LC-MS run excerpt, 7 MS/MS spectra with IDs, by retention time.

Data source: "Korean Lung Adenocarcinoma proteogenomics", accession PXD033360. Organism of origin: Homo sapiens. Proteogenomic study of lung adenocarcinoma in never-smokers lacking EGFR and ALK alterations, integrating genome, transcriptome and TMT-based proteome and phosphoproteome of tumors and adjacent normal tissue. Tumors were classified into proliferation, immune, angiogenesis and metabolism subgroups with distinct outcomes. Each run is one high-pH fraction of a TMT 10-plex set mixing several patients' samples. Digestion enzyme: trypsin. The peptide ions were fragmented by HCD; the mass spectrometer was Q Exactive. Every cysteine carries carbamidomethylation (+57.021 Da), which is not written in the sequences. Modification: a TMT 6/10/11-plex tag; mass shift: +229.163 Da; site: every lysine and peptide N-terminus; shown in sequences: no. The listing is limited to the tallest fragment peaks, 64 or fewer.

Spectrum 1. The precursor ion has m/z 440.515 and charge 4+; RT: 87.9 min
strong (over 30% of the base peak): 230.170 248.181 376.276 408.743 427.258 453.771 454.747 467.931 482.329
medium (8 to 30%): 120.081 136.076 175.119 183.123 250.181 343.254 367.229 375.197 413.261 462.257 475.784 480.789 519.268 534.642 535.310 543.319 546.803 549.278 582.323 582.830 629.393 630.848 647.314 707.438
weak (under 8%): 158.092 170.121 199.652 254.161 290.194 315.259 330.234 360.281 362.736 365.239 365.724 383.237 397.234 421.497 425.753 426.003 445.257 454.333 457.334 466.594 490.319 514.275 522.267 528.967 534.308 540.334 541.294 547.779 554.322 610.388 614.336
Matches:
  LRPAGEPYNRK	99%
Peak labels:
| m/z | ion |
|---|---|
| 376.276 | y1 |
| 453.771 | y5^2 |
| 546.803 | y7^2 |
| 582.323 | y8^2 |
| 630.848 | y9^2 |
| 343.254 | b1 |
| 250.181 | b2^2 |
| 362.736 | b5^2 |
| 427.258 | b6^2 |
| 475.784 | b7^2 |
| 614.336 | b9^2 |
| 629.393 | y3-NH3 |
| 445.257 | y5-NH3^2 |
| 482.329 | b2-NH3 |
| 290.194 | b3-NH3^2 |
| 707.438 | b5-NH3 |
| 315.259 | a1 |
| 136.076 | Imm-Y |
| 230.170 | whole tag |
| 582.830 | y8^2 isotope |

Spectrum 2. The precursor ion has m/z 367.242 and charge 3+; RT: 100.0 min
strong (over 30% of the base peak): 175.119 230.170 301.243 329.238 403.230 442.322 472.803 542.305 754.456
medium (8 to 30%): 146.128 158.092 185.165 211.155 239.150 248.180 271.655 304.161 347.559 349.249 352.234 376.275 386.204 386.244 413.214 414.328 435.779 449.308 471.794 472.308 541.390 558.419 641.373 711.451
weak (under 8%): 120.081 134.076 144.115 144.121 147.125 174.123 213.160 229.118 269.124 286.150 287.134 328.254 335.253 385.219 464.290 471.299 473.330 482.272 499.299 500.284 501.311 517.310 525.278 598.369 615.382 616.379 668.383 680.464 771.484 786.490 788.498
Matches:
  VLVRVER	99%
Peak labels:
| m/z | ion |
|---|---|
| 175.119 | y1 |
| 304.161 | y2 |
| 403.230 | y3 |
| 771.484 | y6 |
| 386.244 | y6^2 |
| 329.238 | b1 |
| 442.322 | b2 |
| 541.390 | b3 |
| 349.249 | b4^2 |
| 158.092 | y1-NH3 |
| 286.150 | y2-H2O |
| 287.134 | y2-NH3 |
| 385.219 | y3-H2O |
| 386.204 | y3-NH3 |
| 542.305 | y4-NH3 |
| 271.655 | y4-NH3^2 |
| 641.373 | y5-NH3 |
| 754.456 | y6-NH3 |
| 680.464 | b4-NH3 |
| 301.243 | a1 |
| 414.328 | a2 |
| 185.165 | internal LV-CO |
| 213.160 | internal LV |
| 229.118 | internal VE |
| 230.170 | whole tag |

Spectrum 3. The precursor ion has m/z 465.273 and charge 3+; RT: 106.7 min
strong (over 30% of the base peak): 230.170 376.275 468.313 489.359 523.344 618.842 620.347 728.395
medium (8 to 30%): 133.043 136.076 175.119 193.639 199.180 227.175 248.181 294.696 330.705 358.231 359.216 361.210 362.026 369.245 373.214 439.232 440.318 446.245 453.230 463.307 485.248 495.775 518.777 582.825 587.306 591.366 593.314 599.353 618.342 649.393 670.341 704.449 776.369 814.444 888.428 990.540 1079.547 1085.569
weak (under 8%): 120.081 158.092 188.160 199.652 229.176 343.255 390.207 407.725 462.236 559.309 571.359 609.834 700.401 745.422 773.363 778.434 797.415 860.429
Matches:
  RVMECLK	99%
Peak labels:
| m/z | ion |
|---|---|
| 376.275 | y1 |
| 489.359 | y2 |
| 649.393 | y3 |
| 778.434 | y4 |
| 193.639 | b1^2 |
| 745.422 | b4 |
| 373.214 | b4^2 |
| 453.230 | b5^2 |
| 468.313 | b2-NH3 |
| 599.353 | b3-NH3 |
| 728.395 | b4-NH3 |
| 888.428 | b5-NH3 |
| 133.043 | Imm-C(cam) |
| 230.170 | whole tag |

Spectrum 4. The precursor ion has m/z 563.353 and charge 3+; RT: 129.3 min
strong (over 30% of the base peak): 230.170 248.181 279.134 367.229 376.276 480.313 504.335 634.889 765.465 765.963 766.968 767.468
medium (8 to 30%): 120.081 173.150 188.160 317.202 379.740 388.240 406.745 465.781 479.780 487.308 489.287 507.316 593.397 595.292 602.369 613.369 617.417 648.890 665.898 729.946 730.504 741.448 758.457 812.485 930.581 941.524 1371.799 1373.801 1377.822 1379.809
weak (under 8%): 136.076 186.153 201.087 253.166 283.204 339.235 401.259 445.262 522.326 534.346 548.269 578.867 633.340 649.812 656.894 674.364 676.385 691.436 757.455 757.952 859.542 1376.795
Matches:
  SATLRAELLQK	99%
Peak labels:
| m/z | ion |
|---|---|
| 376.276 | y1 |
| 504.335 | y2 |
| 617.417 | y3 |
| 730.504 | y4 |
| 859.542 | y5 |
| 930.581 | y6 |
| 317.202 | b1 |
| 388.240 | b2 |
| 489.287 | b3 |
| 602.369 | b4 |
| 379.740 | b5^2 |
| 479.780 | b7^2 |
| 656.894 | b10^2 |
| 487.308 | y2-NH3 |
| 741.448 | b5-NH3 |
| 812.485 | b6-NH3 |
| 406.745 | b6-NH3^2 |
| 941.524 | b7-NH3 |
| 230.170 | whole tag |

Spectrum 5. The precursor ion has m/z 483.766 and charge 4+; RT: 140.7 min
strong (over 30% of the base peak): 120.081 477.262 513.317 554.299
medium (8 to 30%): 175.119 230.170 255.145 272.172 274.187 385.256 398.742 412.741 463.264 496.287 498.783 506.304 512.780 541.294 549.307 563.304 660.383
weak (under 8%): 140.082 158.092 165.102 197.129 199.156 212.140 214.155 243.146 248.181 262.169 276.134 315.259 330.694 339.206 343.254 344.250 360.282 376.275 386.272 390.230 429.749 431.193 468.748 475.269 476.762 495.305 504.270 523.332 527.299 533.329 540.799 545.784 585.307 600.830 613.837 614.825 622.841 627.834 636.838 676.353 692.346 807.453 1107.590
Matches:
  RHPGFEATFFQLPR	99%
Peak labels:
| m/z | ion |
|---|---|
| 175.119 | y1 |
| 272.172 | y2 |
| 385.256 | y3 |
| 513.317 | y4 |
| 660.383 | y5 |
| 330.694 | y5^2 |
| 807.453 | y6 |
| 386.272 | b1 |
| 523.332 | b2 |
| 262.169 | b2^2 |
| 339.206 | b4^2 |
| 412.741 | b5^2 |
| 477.262 | b6^2 |
| 512.780 | b7^2 |
| 563.304 | b8^2 |
| 636.838 | b9^2 |
| 554.299 | b12^3 |
| 158.092 | y1-NH3 |
| 255.145 | y2-NH3 |
| 495.305 | y4-H2O |
| 496.287 | y4-NH3 |
| 545.784 | y9-H2O^2 |
| 506.304 | b2-NH3 |
| 468.748 | b6-NH3^2 |
| 504.270 | b7-NH3^2 |
| 1107.590 | b8-H2O |
| 627.834 | b9-H2O^2 |
| 276.134 | internal FQ |
| 431.193 | internal PGFE |
| 120.081 | Imm-F |
| 230.170 | whole tag |

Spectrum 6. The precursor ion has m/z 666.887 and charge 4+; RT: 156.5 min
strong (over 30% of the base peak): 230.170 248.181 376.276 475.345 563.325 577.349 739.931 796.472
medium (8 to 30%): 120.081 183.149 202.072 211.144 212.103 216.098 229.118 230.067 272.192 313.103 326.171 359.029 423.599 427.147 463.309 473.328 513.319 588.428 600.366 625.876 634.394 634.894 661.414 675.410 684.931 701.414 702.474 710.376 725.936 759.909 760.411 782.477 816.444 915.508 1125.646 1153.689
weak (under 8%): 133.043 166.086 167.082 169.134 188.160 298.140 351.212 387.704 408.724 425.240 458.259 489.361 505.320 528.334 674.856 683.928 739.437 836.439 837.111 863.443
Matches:
  LNALREVQPVELPNCNLVK	99%
Peak labels:
| m/z | ion |
|---|---|
| 376.276 | y1 |
| 475.345 | y2 |
| 588.428 | y3 |
| 702.474 | y4 |
| 528.334 | b3 |
| 513.319 | b7^2 |
| 1153.689 | b8 |
| 577.349 | b8^2 |
| 625.876 | b9^2 |
| 675.410 | b10^2 |
| 739.931 | b11^2 |
| 796.472 | b12^2 |
| 326.171 | internal PVE |
| 133.043 | Imm-C(cam) |
| 230.170 | whole tag |

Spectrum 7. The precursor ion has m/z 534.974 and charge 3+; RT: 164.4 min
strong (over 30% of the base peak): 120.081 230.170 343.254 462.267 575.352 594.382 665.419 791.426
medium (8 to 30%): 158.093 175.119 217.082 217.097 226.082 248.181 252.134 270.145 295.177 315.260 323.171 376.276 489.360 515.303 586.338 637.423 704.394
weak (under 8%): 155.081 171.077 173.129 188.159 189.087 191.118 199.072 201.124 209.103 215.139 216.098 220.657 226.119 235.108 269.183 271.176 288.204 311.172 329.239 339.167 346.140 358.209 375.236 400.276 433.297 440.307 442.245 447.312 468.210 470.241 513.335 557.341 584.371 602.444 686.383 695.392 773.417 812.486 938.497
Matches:
  IPPGAFSELSSLR	99%
Peak labels:
| m/z | ion |
|---|---|
| 175.119 | y1 |
| 288.204 | y2 |
| 375.236 | y3 |
| 462.267 | y4 |
| 575.352 | y5 |
| 704.394 | y6 |
| 791.426 | y7 |
| 938.497 | y8 |
| 343.254 | b1 |
| 440.307 | b2 |
| 594.382 | b4 |
| 665.419 | b5 |
| 812.486 | b6 |
| 158.093 | y1-NH3 |
| 271.176 | y2-NH3 |
| 358.209 | y3-NH3 |
| 557.341 | y5-H2O |
| 686.383 | y6-H2O |
| 773.417 | y7-H2O |
| 315.260 | a1 |
| 637.423 | a5 |
| 155.081 | internal PG |
| 173.129 | internal LS-CO |
| 189.087 | internal SE-CO |
| 199.072 | internal SE-H2O |
| 201.124 | internal LS |
| 217.082 | internal SE |
| 217.097 | internal FS-H2O |
| 226.119 | internal PGA |
| 235.108 | internal FS |
| 252.134 | internal PPG |
| 323.171 | internal PPGA |
| 470.241 | internal PPGAF |
| 120.081 | Imm-F |
| 230.170 | whole tag |